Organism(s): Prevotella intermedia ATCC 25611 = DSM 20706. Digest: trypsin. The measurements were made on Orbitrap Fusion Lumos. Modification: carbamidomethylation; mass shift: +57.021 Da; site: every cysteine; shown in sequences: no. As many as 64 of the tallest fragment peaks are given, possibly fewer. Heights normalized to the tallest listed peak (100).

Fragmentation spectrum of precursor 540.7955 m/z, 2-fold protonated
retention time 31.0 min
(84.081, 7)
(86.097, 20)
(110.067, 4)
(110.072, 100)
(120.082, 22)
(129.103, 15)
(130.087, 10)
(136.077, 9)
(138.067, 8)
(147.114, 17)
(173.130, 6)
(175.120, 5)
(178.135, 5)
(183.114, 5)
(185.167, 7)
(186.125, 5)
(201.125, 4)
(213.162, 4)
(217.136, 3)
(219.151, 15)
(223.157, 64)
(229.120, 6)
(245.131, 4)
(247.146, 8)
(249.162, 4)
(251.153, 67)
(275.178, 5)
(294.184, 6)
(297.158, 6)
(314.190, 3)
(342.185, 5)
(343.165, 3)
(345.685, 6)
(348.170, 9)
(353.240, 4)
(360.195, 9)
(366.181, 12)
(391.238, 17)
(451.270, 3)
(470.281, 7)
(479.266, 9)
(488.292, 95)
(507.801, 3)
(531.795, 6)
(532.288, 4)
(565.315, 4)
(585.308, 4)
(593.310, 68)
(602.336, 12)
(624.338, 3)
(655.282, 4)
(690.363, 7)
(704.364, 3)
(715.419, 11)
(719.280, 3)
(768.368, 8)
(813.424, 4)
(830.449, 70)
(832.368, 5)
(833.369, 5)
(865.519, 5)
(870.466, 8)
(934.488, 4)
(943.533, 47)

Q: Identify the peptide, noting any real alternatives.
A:
#1 HLDINPPFK (prob. 0.99)

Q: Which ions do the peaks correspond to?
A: 84.081 (immonium K-17); 86.097 (immonium L/I); 110.072 (immonium H); 120.082 (immonium F); 129.103 (y1-18); 130.087 (y1-17); 147.114 (y1); 201.125 (internal-LD-28); 217.136 (internal-PF-28); 223.157 (a2); 229.120 (internal-LD); 245.131 (internal-PF); 251.153 (b2); 294.184 (y2); 297.158 (b5^2); 342.185 (internal-PPF); 343.165 (internal-DIN); 345.685 (b6^2); 348.170 (b3-18); 366.181 (b3); 391.238 (y3); 451.270 (a4); 470.281 (y4-18); 479.266 (b4); 488.292 (y4); 531.795 (precursor-18^2); 532.288 (precursor-17^2); 565.315 (a5); 585.308 (y5-17); 593.310 (b5); 602.336 (y5); 690.363 (b6); 715.419 (y6); 813.424 (y7-17); 830.449 (y7); 934.488 (b8); 943.533 (y8)

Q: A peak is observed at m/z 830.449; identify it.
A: The peak at m/z 830.449 comes from y7, that is, the last 7 residues (DINPPFK), charge 1+.

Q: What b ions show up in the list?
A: b2, b3, b4, b5, b6 and b8.

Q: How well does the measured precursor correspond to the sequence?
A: The calculated m/z equals 540.7955; accordingly, the error equals +0.1 ppm.

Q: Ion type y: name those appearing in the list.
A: y1, y2, y3, y4, y5, y6, y7 and y8.